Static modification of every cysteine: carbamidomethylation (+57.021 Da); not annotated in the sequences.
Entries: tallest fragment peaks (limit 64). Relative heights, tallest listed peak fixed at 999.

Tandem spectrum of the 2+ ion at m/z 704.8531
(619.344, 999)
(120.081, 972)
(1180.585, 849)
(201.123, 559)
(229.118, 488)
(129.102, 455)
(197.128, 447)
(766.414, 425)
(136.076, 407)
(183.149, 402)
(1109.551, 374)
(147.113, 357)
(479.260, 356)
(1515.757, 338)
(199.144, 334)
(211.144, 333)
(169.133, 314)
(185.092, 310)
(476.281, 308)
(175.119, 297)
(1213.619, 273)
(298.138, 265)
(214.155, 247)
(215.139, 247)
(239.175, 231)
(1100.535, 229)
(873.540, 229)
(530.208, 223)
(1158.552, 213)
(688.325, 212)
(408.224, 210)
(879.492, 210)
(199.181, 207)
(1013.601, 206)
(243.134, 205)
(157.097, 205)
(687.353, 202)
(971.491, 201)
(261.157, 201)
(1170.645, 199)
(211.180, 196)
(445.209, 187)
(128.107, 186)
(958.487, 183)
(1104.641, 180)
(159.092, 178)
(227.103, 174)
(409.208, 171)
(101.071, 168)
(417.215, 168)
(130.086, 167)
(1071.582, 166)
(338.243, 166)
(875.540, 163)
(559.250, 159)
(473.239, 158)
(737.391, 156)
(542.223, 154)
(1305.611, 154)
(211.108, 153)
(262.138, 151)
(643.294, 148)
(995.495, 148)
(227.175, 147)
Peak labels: y(1) at 147.11; y(2) at 262.14; y(3) at 409.21; y(5) at 619.34; y(6) at 766.41; y(7) at 879.49; y(9) at 1109.55; y(10) at 1180.59; b(2) at 229.12; b(5) at 530.21; b(6) at 643.29; y(1)-H2O at 129.10; y(1)-NH3 at 130.09; b(2)-H2O at 211.11; a(2) at 201.12; int. DLFP at 473.24; imm(F) at 120.08
Peptide matches: {"[Delta:H(2)C(2)]-TTADDLFPLFDK": 0.80, "something else": 0.20}
Measured neutral mass: 1407.692 Da

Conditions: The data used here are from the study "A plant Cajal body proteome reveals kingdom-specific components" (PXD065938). The sample comes from Nicotiana benthamiana. The sample: material: leaf nuclear fractions and isolated Cajal bodies; extract: fluorescence-activated sorted nuclei and particles, crosslink reversed; method: label-free, Orbitrap Exploris 480, top20 HCD; pooled peak list. The protease here was trypsin. Charge deconvolution was applied to those fragments whose charge was readable.